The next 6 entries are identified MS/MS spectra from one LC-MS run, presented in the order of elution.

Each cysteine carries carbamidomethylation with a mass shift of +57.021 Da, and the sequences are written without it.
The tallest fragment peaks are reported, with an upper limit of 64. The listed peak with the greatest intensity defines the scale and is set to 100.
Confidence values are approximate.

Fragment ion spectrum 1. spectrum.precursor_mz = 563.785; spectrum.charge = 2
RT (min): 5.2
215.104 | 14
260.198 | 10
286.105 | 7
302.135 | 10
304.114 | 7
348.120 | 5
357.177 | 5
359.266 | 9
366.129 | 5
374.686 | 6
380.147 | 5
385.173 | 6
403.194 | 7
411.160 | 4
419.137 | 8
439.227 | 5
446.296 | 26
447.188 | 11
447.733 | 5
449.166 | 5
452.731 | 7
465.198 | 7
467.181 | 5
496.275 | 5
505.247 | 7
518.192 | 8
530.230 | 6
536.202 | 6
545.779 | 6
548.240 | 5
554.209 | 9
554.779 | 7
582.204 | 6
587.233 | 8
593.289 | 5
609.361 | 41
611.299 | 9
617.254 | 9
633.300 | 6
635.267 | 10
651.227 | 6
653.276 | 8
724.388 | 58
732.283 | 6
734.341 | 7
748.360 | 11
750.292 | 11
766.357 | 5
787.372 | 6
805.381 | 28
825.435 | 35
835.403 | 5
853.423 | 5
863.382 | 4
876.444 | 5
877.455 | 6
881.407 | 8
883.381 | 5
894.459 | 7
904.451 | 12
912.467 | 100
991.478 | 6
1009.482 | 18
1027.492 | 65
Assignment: VDSTDYSVLK 0.99
Protein match: Endo-1,4-beta-xylanase Z (xynZ, P10478)
Assignments:
215.104 | 14 [b2+]
260.198 | 10 [y2+]
286.105 | 7 [internal DST-H2O]
302.135 | 10 [b3+]
304.114 | 7 [internal DST]
348.120 | 5 [internal DYS-H2O]
357.177 | 5 [?]
359.266 | 9 [y3+]
366.129 | 5 [internal DYS]
374.686 | 6 [?]
380.147 | 5 [internal TDY]
385.173 | 6 [b4-H2O+]
403.194 | 7 [?]
411.160 | 4 [?]
419.137 | 8 [?]
439.227 | 5 [?]
446.296 | 26 [y4+]
447.188 | 11 [?]
447.733 | 5 [y8-H2O++]
449.166 | 5 [?]
452.731 | 7 [?]
465.198 | 7 [internal DYSV]
467.181 | 5 [internal STDY]
496.275 | 5 [?]
505.247 | 7 [y9-H2O++]
518.192 | 8 [?]
530.230 | 6 [?]
536.202 | 6 [?]
545.779 | 6 [?]
548.240 | 5 [?]
554.209 | 9 [?]
554.779 | 7 [precursor-H2O++]
582.204 | 6 [?]
587.233 | 8 [?]
593.289 | 5 [?]
609.361 | 41 [y5+]
611.299 | 9 [?]
617.254 | 9 [?]
633.300 | 6 [?]
635.267 | 10 [?]
651.227 | 6 [?]
653.276 | 8 [?]
724.388 | 58 [y6+]
732.283 | 6 [?]
734.341 | 7 [?]
748.360 | 11 [?]
750.292 | 11 [b7-H2O+]
766.357 | 5 [?]
787.372 | 6 [?]
805.381 | 28 [?]
825.435 | 35 [y7+]
835.403 | 5 [?]
853.423 | 5 [?]
863.382 | 4 [?]
876.444 | 5 [?]
877.455 | 6 [?]
881.407 | 8 [?]
883.381 | 5 [?]
894.459 | 7 [y8-H2O+]
904.451 | 12 [?]
912.467 | 100 [y8+]
991.478 | 6 [?]
1009.482 | 18 [y9-H2O+]
1027.492 | 65 [y9+]

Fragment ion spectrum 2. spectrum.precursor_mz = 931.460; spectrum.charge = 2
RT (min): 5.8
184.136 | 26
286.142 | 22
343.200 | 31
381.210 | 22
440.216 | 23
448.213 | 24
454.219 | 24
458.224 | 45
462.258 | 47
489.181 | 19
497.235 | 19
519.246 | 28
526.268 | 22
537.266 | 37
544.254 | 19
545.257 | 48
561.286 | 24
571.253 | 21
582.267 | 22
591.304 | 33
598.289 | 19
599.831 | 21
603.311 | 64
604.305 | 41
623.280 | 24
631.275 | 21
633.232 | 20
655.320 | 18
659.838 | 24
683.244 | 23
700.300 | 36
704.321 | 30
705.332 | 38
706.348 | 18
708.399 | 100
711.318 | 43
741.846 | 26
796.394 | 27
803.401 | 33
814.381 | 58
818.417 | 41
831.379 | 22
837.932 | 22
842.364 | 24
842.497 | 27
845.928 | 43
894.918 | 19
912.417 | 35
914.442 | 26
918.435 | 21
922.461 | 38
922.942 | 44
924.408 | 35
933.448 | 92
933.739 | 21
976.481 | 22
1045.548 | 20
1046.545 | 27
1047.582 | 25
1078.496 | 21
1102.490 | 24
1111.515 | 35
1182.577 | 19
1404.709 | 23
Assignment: ATVADSATNVNLNESIDK 0.90
Protein match: Translation initiation factor IF-2 (infB, A3DE44)
Assignments:
184.136 | 26 [?]
286.142 | 22 [internal VAD]
343.200 | 31 [b4+]
381.210 | 22 [?]
440.216 | 23 [b5-H2O+]
448.213 | 24 [?]
454.219 | 24 [?]
458.224 | 45 [b5+]
462.258 | 47 [y4+]
489.181 | 19 [?]
497.235 | 19 [?]
519.246 | 28 [?]
526.268 | 22 [?]
537.266 | 37 [?]
544.254 | 19 [?]
545.257 | 48 [b6+]
561.286 | 24 [?]
571.253 | 21 [?]
582.267 | 22 [?]
591.304 | 33 [y5+]
598.289 | 19 [b7-H2O+]
599.831 | 21 [?]
603.311 | 64 [?]
604.305 | 41 [?]
623.280 | 24 [?]
631.275 | 21 [?]
633.232 | 20 [?]
655.320 | 18 [?]
659.838 | 24 [?]
683.244 | 23 [?]
700.300 | 36 [?]
704.321 | 30 [?]
705.332 | 38 [y6+]
706.348 | 18 [?]
708.399 | 100 [?]
711.318 | 43 [?]
741.846 | 26 [?]
796.394 | 27 [?]
803.401 | 33 [?]
814.381 | 58 [?]
818.417 | 41 [y7+]
831.379 | 22 [b9+]
837.932 | 22 [?]
842.364 | 24 [?]
842.497 | 27 [?]
845.928 | 43 [?]
894.918 | 19 [?]
912.417 | 35 [?]
914.442 | 26 [y8-H2O+]
918.435 | 21 [?]
922.461 | 38 [precursor-H2O++]
922.942 | 44 [precursor-NH3++]
924.408 | 35 [?]
933.448 | 92 [?]
933.739 | 21 [?]
976.481 | 22 [?]
1045.548 | 20 [?]
1046.545 | 27 [?]
1047.582 | 25 [?]
1078.496 | 21 [?]
1102.490 | 24 [?]
1111.515 | 35 [?]
1182.577 | 19 [?]
1404.709 | 23 [y13+]

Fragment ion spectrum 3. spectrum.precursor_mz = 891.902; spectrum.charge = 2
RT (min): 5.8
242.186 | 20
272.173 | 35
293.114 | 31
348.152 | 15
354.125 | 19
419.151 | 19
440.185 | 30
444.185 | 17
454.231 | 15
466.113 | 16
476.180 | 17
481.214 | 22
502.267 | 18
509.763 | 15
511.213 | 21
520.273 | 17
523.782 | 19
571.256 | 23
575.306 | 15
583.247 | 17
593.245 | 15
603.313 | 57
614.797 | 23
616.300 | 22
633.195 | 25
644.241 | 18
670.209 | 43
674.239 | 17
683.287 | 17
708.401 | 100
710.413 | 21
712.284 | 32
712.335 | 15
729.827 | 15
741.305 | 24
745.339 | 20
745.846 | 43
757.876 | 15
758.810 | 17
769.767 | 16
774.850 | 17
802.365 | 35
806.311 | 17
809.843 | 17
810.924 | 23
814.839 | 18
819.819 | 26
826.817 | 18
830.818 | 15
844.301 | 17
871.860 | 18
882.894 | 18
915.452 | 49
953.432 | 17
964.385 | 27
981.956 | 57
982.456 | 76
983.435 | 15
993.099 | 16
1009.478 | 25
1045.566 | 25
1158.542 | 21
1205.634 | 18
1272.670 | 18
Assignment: YEFANDQLGENTEPR 0.99
Protein match: Uncharacterized protein (Cthe_3345, G2JC92)
Assignments:
242.186 | 20 [?]
272.173 | 35 [y2+]
293.114 | 31 [b2+]
348.152 | 15 [internal EFA]
354.125 | 19 [?]
419.151 | 19 [?]
440.185 | 30 [b3+]
444.185 | 17 [?]
454.231 | 15 [?]
466.113 | 16 [?]
476.180 | 17 [?]
481.214 | 22 [?]
502.267 | 18 [y4+]
509.763 | 15 [?]
511.213 | 21 [b4+]
520.273 | 17 [?]
523.782 | 19 [?]
571.256 | 23 [y10-NH3++]
575.306 | 15 [?]
583.247 | 17 [?]
593.245 | 15 [?]
603.313 | 57 [?]
614.797 | 23 [?]
616.300 | 22 [y5+]
633.195 | 25 [?]
644.241 | 18 [?]
670.209 | 43 [?]
674.239 | 17 [?]
683.287 | 17 [?]
708.401 | 100 [?]
710.413 | 21 [?]
712.284 | 32 [?]
712.335 | 15 [?]
729.827 | 15 [?]
741.305 | 24 [?]
745.339 | 20 [y6+]
745.846 | 43 [y13++]
757.876 | 15 [?]
758.810 | 17 [?]
769.767 | 16 [?]
774.850 | 17 [?]
802.365 | 35 [y7+]
806.311 | 17 [?]
809.843 | 17 [?]
810.924 | 23 [?]
814.839 | 18 [?]
819.819 | 26 [?]
826.817 | 18 [?]
830.818 | 15 [?]
844.301 | 17 [?]
871.860 | 18 [?]
882.894 | 18 [precursor-H2O++]
915.452 | 49 [y8+]
953.432 | 17 [?]
964.385 | 27 [b8-NH3+]
981.956 | 57 [?]
982.456 | 76 [?]
983.435 | 15 [?]
993.099 | 16 [?]
1009.478 | 25 [?]
1045.566 | 25 [?]
1158.542 | 21 [y10+]
1205.634 | 18 [?]
1272.670 | 18 [?]

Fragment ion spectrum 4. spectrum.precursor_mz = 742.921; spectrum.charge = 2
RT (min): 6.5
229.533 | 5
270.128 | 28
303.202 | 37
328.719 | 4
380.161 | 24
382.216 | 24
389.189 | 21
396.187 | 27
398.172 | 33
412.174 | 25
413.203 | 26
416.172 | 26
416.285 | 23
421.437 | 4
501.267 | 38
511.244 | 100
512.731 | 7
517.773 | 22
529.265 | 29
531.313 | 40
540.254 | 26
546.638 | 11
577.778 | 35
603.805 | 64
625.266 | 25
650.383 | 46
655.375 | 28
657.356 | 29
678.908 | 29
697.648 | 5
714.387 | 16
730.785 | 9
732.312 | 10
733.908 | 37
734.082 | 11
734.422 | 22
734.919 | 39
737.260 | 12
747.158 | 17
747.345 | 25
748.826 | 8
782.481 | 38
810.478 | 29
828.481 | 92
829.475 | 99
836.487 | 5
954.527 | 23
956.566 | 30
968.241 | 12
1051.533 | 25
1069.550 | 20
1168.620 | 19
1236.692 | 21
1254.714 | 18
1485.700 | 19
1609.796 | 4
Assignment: EGGATLKPSIDLVGK 0.90
Protein match: Alkyl hydroperoxide reductase C (Cthe_1965, A3DGV4)
Assignments:
229.533 | 5 [?]
270.128 | 28 [?]
303.202 | 37 [y3+]
328.719 | 4 [?]
380.161 | 24 [?]
382.216 | 24 [?]
389.189 | 21 [?]
396.187 | 27 [?]
398.172 | 33 [?]
412.174 | 25 [?]
413.203 | 26 [internal PSID]
416.172 | 26 [b5+]
416.285 | 23 [y4+]
421.437 | 4 [?]
501.267 | 38 [a6+]
511.244 | 100 [b6-H2O+]
512.731 | 7 [?]
517.773 | 22 [?]
529.265 | 29 [b6+]
531.313 | 40 [y5+]
540.254 | 26 [?]
546.638 | 11 [?]
577.778 | 35 [?]
603.805 | 64 [?]
625.266 | 25 [?]
650.383 | 46 [?]
655.375 | 28 [?]
657.356 | 29 [b7+]
678.908 | 29 [?]
697.648 | 5 [?]
714.387 | 16 [?]
730.785 | 9 [?]
732.312 | 10 [?]
733.908 | 37 [precursor-H2O++]
734.082 | 11 [?]
734.422 | 22 [?]
734.919 | 39 [?]
737.260 | 12 [?]
747.158 | 17 [?]
747.345 | 25 [?]
748.826 | 8 [?]
782.481 | 38 [?]
810.478 | 29 [y8-H2O+]
828.481 | 92 [y8+]
829.475 | 99 [?]
836.487 | 5 [?]
954.527 | 23 [b10+]
956.566 | 30 [y9+]
968.241 | 12 [?]
1051.533 | 25 [b11-H2O+]
1069.550 | 20 [b11+]
1168.620 | 19 [?]
1236.692 | 21 [?]
1254.714 | 18 [?]
1485.700 | 19 [?]
1609.796 | 4 [?]

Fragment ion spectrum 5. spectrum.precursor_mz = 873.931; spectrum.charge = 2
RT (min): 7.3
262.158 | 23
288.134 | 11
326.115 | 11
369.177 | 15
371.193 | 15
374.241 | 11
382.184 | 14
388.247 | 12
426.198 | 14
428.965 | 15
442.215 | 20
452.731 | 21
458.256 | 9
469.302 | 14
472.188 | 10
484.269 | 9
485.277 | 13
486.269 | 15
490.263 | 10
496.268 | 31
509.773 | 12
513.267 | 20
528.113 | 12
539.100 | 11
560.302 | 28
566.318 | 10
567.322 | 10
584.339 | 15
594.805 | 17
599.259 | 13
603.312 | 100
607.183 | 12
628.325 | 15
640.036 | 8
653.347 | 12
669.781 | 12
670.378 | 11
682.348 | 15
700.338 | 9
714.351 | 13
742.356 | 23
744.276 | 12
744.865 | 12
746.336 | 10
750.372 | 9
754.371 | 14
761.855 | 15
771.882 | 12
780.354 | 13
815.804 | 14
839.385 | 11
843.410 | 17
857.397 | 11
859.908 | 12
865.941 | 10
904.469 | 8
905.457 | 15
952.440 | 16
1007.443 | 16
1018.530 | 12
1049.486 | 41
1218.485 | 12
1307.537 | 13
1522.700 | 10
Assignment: LIELDNPDNYGENIK 0.90
Protein match: non-specific serine/threonine protein kinase (Cthe_0574, A3DCY1)
Assignments:
262.158 | 23 [?]
288.134 | 11 [?]
326.115 | 11 [?]
369.177 | 15 [?]
371.193 | 15 [?]
374.241 | 11 [y3+]
382.184 | 14 [?]
388.247 | 12 [?]
426.198 | 14 [?]
428.965 | 15 [?]
442.215 | 20 [?]
452.731 | 21 [?]
458.256 | 9 [?]
469.302 | 14 [b4+]
472.188 | 10 [?]
484.269 | 9 [?]
485.277 | 13 [y4-H2O+]
486.269 | 15 [?]
490.263 | 10 [?]
496.268 | 31 [?]
509.773 | 12 [?]
513.267 | 20 [?]
528.113 | 12 [?]
539.100 | 11 [?]
560.302 | 28 [y5+]
566.318 | 10 [b5-H2O+]
567.322 | 10 [?]
584.339 | 15 [b5+]
594.805 | 17 [?]
599.259 | 13 [?]
603.312 | 100 [?]
607.183 | 12 [?]
628.325 | 15 [?]
640.036 | 8 [?]
653.347 | 12 [?]
669.781 | 12 [?]
670.378 | 11 [?]
682.348 | 15 [?]
700.338 | 9 [?]
714.351 | 13 [?]
742.356 | 23 [?]
744.276 | 12 [?]
744.865 | 12 [?]
746.336 | 10 [?]
750.372 | 9 [?]
754.371 | 14 [?]
761.855 | 15 [?]
771.882 | 12 [?]
780.354 | 13 [?]
815.804 | 14 [?]
839.385 | 11 [?]
843.410 | 17 [?]
857.397 | 11 [?]
859.908 | 12 [?]
865.941 | 10 [?]
904.469 | 8 [?]
905.457 | 15 [?]
952.440 | 16 [y8+]
1007.443 | 16 [?]
1018.530 | 12 [?]
1049.486 | 41 [y9+]
1218.485 | 12 [?]
1307.537 | 13 [?]
1522.700 | 10 [?]

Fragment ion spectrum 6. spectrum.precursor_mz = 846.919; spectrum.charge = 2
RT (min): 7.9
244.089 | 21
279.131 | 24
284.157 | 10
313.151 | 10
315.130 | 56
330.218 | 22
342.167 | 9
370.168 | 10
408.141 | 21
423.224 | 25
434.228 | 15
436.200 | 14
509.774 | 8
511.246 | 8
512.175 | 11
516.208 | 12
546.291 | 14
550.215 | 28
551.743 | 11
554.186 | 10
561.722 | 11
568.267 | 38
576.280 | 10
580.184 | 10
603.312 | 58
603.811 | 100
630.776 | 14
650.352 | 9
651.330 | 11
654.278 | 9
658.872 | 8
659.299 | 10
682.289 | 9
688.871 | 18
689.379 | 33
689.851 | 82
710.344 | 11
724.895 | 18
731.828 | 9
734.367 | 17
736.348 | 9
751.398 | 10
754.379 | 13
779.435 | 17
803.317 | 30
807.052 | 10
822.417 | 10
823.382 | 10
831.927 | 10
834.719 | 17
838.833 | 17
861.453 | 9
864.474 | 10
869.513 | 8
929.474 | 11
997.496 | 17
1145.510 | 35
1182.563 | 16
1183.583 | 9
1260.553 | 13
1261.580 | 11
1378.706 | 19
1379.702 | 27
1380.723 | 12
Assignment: NAEPVGCTLTNIEFK 0.99
Protein match: Fimbrial assembly family protein (Cthe_1102, A3DEF5)
Assignments:
244.089 | 21 [?]
279.131 | 24 [?]
284.157 | 10 [?]
313.151 | 10 [?]
315.130 | 56 [b3+]
330.218 | 22 [?]
342.167 | 9 [?]
370.168 | 10 [?]
408.141 | 21 [?]
423.224 | 25 [y3+]
434.228 | 15 [?]
436.200 | 14 [?]
509.774 | 8 [?]
511.246 | 8 [b5+]
512.175 | 11 [?]
516.208 | 12 [?]
546.291 | 14 [?]
550.215 | 28 [?]
551.743 | 11 [?]
554.186 | 10 [?]
561.722 | 11 [?]
568.267 | 38 [b6+]
576.280 | 10 [?]
580.184 | 10 [?]
603.312 | 58 [?]
603.811 | 100 [?]
630.776 | 14 [?]
650.352 | 9 [y5+]
651.330 | 11 [?]
654.278 | 9 [?]
658.872 | 8 [?]
659.299 | 10 [?]
682.289 | 9 [?]
688.871 | 18 [?]
689.379 | 33 [?]
689.851 | 82 [y12++]
710.344 | 11 [?]
724.895 | 18 [?]
731.828 | 9 [?]
734.367 | 17 [y6-NH3+]
736.348 | 9 [?]
751.398 | 10 [y6+]
754.379 | 13 [y13++]
779.435 | 17 [?]
803.317 | 30 [?]
807.052 | 10 [?]
822.417 | 10 [?]
823.382 | 10 [?]
831.927 | 10 [?]
834.719 | 17 [?]
838.833 | 17 [?]
861.453 | 9 [?]
864.474 | 10 [y7+]
869.513 | 8 [?]
929.474 | 11 [?]
997.496 | 17 [?]
1145.510 | 35 [?]
1182.563 | 16 [y10+]
1183.583 | 9 [?]
1260.553 | 13 [?]
1261.580 | 11 [?]
1378.706 | 19 [y12+]
1379.702 | 27 [y12+ isotope]
1380.723 | 12 [?]

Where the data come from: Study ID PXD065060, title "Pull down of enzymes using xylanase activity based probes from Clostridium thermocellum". The sample under study is from Acetivibrio thermocellus DSM 2360. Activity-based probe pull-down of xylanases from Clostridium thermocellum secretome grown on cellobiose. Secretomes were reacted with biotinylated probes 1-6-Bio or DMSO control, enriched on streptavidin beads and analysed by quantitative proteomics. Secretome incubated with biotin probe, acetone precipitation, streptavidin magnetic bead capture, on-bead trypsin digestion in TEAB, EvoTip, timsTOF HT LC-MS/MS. The sample: strain: DSM 2360; material: secretome; medium: MTC medium with cellobiose. Protein digestion was performed with trypsin. The spectra were recorded on timsTOF HT.